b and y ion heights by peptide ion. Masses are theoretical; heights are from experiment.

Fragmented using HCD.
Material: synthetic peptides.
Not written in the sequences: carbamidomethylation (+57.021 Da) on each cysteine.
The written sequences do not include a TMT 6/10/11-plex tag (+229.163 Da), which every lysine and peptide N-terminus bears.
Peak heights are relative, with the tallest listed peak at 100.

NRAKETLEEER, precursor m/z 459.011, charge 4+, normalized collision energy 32
1. 175.119 40 = y(1)
2. 250.661 6 = b(2)++
3. 304.162 61 = y(2)
4. 310.208 3 = b(4)+++
5. 338.169 1 = y(5)++
6. 353.222 32 = b(5)+++
7. 386.905 7 = b(6)+++
8. 424.599 8 = b(7)+++
9. 433.204 15 = y(3)
10. 467.614 34 = b(8)+++
11. 497.277 1 = y(10)+++
12. 510.628 100 = b(9)+++
13. 553.642 56 = b(10)+++
14. 562.247 25 = y(4)
15. 571.351 20 = b(3)
16. 631.843 3 = y(8)++
17. 636.395 1 = b(7)++
18. 667.362 8 = y(9)++
19. 675.331 11 = y(5)
20. 700.917 5 = b(8)++
21. 765.438 4 = b(9)++
22. 776.378 16 = y(6)
23. 905.421 3 = y(7)

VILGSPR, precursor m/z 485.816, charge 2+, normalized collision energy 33
1. 175.119 41 = y(1)
2. 272.172 24 = y(2)
3. 329.239 86 = b(1)
4. 359.204 5 = y(3)
5. 416.225 22 = y(4)
6. 442.323 51 = b(2)
7. 529.309 34 = y(5)
8. 555.407 36 = b(3)
9. 612.428 51 = b(4)
10. 642.393 76 = y(6)
11. 699.460 100 = b(5)

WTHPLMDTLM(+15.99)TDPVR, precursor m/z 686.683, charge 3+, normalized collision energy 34
1. 175.119 14 = y(1)
2. 327.682 33 = b(3)++
3. 371.240 84 = y(3)
4. 376.208 15 = b(4)++
5. 416.250 10 = b(1)
6. 432.750 32 = b(5)++
7. 486.267 5 = y(4)
8. 498.270 11 = b(6)++
9. 517.297 29 = b(2)
10. 555.784 30 = b(7)++
11. 587.315 13 = y(5)
12. 606.308 9 = b(8)++
13. 654.356 100 = b(3)
14. 662.850 3 = b(9)++
15. 702.847 6 = y(12)++
16. 734.350 10 = y(6)
17. 736.367 2 = b(10)++
18. 844.405 3 = b(12)++
19. 847.434 6 = y(7)
20. 864.493 5 = b(5)
21. 948.482 7 = y(8)
22. 995.533 2 = b(6)
23. 1063.509 10 = y(9)
24. 1194.549 11 = y(10)
25. 1307.633 2 = y(11)

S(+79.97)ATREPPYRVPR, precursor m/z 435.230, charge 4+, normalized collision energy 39
1. 175.119 33 = y(1)
2. 264.174 1 = y(4)++
3. 272.172 28 = y(2)
4. 295.508 4 = y(7)+++
5. 345.706 3 = y(5)++
6. 363.181 2 = b(4)++
7. 371.240 18 = y(3)
8. 390.556 2 = y(9)+++
9. 394.232 30 = y(6)++
10. 397.169 3 = b(1)
11. 424.239 14 = y(10)+++
12. 427.702 5 = b(5)++
13. 442.759 100 = y(7)++
14. 476.229 5 = b(6)++
15. 507.280 9 = y(8)++
16. 787.457 3 = y(6)

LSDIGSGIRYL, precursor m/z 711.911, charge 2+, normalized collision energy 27
1. 295.165 6 = y(2)
2. 343.254 27 = b(1)
3. 430.286 5 = b(2)
4. 451.266 2 = y(3)
5. 545.313 100 = b(3)
6. 564.832 40 = b(9)++
7. 646.364 18 = b(10)++
8. 658.397 8 = b(4)
9. 708.404 2 = y(6)
10. 715.419 6 = b(5)
11. 765.425 9 = y(7)
12. 802.451 4 = b(6)
13. 859.472 7 = b(7)
14. 878.509 62 = y(8)
15. 972.556 3 = b(8)
16. 993.536 3 = y(9)
17. 1080.568 12 = y(10)

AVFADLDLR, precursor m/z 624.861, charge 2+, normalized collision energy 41
1. 175.119 24 = y(1)
2. 288.203 100 = y(2)
3. 301.207 22 = b(1)
4. 400.276 19 = b(2)
5. 403.230 1 = y(3)
6. 516.314 10 = y(4)
7. 547.344 12 = b(3)
8. 618.381 7 = b(4)
9. 631.341 1 = y(5)
10. 702.378 2 = y(6)
11. 733.408 30 = b(5)
12. 846.492 3 = b(6)
13. 849.446 3 = y(7)
14. 948.515 3 = y(8)
15. 961.519 17 = b(7)